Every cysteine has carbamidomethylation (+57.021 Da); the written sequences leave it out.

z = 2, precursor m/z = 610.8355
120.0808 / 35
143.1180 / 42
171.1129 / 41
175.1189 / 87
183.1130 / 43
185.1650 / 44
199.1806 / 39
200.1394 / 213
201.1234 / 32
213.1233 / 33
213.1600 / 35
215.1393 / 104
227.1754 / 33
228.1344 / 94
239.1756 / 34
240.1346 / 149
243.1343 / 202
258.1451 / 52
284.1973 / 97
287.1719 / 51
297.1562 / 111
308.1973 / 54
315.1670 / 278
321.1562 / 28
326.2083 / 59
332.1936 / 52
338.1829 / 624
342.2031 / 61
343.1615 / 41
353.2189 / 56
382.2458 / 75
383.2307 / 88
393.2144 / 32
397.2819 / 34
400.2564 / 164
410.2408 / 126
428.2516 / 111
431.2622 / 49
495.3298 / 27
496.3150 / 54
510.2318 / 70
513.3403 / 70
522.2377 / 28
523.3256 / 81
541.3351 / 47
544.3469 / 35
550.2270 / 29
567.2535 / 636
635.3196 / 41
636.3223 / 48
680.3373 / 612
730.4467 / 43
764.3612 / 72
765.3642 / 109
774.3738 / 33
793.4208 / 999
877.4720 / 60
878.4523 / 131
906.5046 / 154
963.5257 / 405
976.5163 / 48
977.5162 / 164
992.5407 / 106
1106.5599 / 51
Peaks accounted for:
175.1189	y1 +R
338.1829	y2 +Y
510.2318	y4 +GD
567.2535	y5 +G
680.3373	y6 +L
793.4208	y7 +L
906.5046	y8 +I
963.5257	y9 +G
258.1451	b3 +GSL
315.1670	b4 +G
428.2516	b5 +I
541.3351	b6 +L
321.1562	y2-NH3
550.2270	y5-NH3
240.1346	b3-H2O
297.1562	b4-H2O
410.2408	b5-H2O
523.3256	b6-H2O
287.1719	a4
400.2564	a5
513.3403	a6
143.1180	int LG-CO
171.1129	int LG
183.1130	int SL-H2O
199.1806	int IL-CO
201.1234	int SL
227.1754	int IL
228.1344	int LGG
284.1973	int LGI
343.1615	int LGGD
397.2819	int LGIL
Potential peptides:
#1 GSLGILLGGDYR [99%]
Mods: none | Elemental formula: C54H89N15O17 | Mass error: +0.3 ppm | Intensity explained: 70% | Order not fixed by the main ion series: G1-L3, G9-D10

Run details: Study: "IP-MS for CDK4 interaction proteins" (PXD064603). The sample analysed here came from Homo sapiens. The proteins had been digested by trypsin. Mass spectrometer: Orbitrap Fusion Lumos. Fragmentation method: HCD.